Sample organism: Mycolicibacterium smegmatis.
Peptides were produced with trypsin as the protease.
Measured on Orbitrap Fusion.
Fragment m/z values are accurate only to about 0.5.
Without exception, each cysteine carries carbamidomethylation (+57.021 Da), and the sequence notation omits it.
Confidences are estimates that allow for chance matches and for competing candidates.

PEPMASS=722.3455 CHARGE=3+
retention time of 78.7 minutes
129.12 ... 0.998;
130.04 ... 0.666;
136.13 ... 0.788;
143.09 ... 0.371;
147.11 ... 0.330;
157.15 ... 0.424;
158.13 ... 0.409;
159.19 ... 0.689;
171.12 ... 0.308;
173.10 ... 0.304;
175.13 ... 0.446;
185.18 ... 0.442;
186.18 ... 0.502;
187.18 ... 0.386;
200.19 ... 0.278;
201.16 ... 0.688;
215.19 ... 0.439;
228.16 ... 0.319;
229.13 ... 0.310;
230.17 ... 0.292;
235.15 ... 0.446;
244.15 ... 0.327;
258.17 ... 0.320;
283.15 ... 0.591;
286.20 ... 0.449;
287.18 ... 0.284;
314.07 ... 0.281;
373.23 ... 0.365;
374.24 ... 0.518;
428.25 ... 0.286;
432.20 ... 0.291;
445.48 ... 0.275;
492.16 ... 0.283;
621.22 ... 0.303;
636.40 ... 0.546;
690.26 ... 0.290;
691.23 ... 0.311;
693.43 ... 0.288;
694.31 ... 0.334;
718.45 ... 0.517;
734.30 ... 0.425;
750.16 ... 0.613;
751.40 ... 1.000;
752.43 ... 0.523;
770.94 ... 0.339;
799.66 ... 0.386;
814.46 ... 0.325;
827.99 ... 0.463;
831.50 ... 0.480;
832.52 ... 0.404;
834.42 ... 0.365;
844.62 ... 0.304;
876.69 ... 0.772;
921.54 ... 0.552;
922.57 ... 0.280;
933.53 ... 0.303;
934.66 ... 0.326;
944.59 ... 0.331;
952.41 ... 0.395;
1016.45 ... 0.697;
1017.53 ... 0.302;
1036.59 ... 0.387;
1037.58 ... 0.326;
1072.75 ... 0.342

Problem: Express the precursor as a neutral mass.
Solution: Subtract 1.00728 from the m/z and multiply the result by 3: 2164.015 Da.

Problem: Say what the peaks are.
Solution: {"129.12": "y1-H2O", "147.11": "y1", "159.19": "Imm-W", "286.20": "b5++", "373.23": "b3", "374.24": "y3", "636.40": "y5", "751.40": "y6", "752.43": "y6 isotope", "814.46": "b7", "921.54": "y8", "922.57": "y8 isotope", "1016.45": "b9", "1017.53": "b9 isotope", "1036.59": "y9"}

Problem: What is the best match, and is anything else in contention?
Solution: {"KPM[Oxidation]PTWGSDLDGIDFDNIK": "99%"}

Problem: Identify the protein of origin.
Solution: FeS assembly protein SufB (sufB, A0QWZ9), residues 72 to 90.